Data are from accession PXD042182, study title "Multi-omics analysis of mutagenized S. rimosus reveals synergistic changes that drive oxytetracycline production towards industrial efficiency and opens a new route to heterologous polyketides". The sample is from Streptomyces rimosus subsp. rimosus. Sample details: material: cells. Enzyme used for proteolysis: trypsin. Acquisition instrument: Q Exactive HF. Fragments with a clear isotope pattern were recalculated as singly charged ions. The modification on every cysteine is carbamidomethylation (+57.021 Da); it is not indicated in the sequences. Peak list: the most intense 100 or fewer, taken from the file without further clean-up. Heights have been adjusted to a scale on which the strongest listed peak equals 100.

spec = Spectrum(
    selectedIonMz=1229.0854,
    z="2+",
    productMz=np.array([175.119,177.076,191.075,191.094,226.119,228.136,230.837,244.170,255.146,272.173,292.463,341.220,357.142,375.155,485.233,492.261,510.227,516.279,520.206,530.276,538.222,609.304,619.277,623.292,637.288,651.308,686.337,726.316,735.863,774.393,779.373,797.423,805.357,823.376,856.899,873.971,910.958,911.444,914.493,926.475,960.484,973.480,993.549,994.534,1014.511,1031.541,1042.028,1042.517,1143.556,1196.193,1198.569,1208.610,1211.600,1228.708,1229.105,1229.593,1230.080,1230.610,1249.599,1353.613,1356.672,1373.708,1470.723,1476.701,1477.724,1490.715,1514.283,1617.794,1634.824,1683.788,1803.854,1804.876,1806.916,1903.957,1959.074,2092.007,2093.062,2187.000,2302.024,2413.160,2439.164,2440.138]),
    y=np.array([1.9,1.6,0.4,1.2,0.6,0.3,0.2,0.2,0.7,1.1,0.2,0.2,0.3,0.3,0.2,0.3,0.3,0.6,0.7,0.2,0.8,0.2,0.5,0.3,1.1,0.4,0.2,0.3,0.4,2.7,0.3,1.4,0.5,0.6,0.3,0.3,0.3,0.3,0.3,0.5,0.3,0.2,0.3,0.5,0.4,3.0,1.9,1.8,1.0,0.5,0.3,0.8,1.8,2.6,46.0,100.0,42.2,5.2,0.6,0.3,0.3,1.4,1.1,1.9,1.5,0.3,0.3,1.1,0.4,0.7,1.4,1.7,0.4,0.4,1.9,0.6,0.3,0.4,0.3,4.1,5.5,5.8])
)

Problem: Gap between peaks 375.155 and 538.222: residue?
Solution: The residue matching the gap of 163.067 is tyrosine (Y), residue mass 163.063.

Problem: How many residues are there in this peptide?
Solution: 21 amino acid residues.

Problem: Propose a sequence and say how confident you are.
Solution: SGTEYVWFNNVETRPGQGYPR (confidence 99%)

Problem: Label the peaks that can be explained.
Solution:
mz,ion
1031.54,y9
774.39,y7
175.12,y1
1042.03,y17^2
1373.71,y12
1803.85,y15-NH3
637.29,b6
1617.79,y14-NH3
1470.72,y13-NH3
272.17,y2
1143.56,y10-NH3
538.22,b5
1683.79,b14
520.21,b5-H2O
255.15,y2-NH3
823.38,b7
805.36,b7-H2O
619.28,b6-H2O
1634.82,y14
1014.51,y9-NH3
735.86,y13-NH3^2
492.26,y4
1356.67,y12-NH3
910.96,y15^2
375.16,b4
510.23,a5
960.48,y16^2
357.14,b4-H2O

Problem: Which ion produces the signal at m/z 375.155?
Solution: The m/z 375.155 peak is b4, meaning the first 4 residues (SGTE), charge 1+.

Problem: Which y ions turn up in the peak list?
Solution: y1, y2, y4, y7, y9, y12, y14, y15, y16 and y17.

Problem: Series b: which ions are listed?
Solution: b4, b5, b6, b7 and b14.

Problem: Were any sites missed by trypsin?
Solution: The peptide contains none.